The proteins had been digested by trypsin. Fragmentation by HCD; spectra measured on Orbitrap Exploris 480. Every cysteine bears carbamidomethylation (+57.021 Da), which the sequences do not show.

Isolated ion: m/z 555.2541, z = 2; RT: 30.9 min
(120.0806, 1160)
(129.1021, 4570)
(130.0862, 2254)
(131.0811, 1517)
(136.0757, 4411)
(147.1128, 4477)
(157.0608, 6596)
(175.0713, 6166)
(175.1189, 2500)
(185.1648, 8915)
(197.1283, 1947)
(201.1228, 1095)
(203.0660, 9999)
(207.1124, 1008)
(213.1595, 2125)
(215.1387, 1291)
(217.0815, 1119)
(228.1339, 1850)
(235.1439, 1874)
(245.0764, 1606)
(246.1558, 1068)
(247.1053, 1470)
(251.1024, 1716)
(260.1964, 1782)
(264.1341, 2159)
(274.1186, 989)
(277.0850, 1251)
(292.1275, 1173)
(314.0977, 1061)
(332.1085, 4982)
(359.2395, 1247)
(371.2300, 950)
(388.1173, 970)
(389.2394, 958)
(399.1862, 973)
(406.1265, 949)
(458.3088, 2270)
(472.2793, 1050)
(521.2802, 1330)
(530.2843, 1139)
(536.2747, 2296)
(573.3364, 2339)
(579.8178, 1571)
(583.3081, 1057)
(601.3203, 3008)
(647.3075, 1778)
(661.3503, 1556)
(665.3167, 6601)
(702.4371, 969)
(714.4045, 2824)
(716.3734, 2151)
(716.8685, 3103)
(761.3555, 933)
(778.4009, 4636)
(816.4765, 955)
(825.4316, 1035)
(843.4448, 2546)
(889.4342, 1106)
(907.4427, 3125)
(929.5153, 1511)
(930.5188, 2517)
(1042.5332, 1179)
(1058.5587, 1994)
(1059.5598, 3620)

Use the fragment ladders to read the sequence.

With m/z 555.2541 and charge 2+, the precursor has a neutral mass of 1108.494 Da.

From the C-terminus, the y series, with water plus one proton (19.018) as its origin:
y1 147.1128: +128.0950 = K
y2 260.1964: +113.0836 = L/I
y3 389.2394: +129.0430 = E
y4 536.2747: +147.0353 = M(+15.99)
y5 665.3167: +129.0420 = E
y6 778.4009: +113.0842 = L/I
y7 907.4427: +129.0418 = E
From the end of the y ladder to the whole peptide (MH+): 202.06 = tentatively A + M, or D + S, order unknown

Reading from the N-terminal end, the b series starts at a proton (1.007):
b2 203.0660: +202.0587 = tentatively A + M, or D + S, order unknown
b3 332.1085: +129.0425 = E

Putting the steps together: [gap 202.0587]ELEM(+15.99)ELK. This is not a full sequence. L stands for leucine or isoleucine, which have the same mass.

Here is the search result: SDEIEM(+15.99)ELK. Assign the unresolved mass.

202.0587: SD, 202.059 by calculation
Total: 1108.496 Da calculated, 1108.494 Da from the precursor.

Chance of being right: 99%
Matched peaks: [(129.1021, "y1-H2O"), (130.0862, "y1-NH3"), (147.1128, "y1"), (175.0713, "a2"), (203.0660, "b2"), (260.1964, "y2"), (314.0977, "b3-H2O"), (332.1085, "b3"), (371.2300, "y3-H2O"), (388.1173, "int(EM(+15.99)E-H2O)"), (389.2394, "y3"), (406.1265, "int(EM(+15.99)E)"), (472.2793, "y4-CH4SO"), (536.2747, "y4"), (601.3203, "y5-CH4SO"), (647.3075, "y5-H2O"), (665.3167, "y5"), (714.4045, "y6-CH4SO"), (778.4009, "y6"), (843.4448, "y7-CH4SO"), (889.4342, "y7-H2O"), (907.4427, "y7")]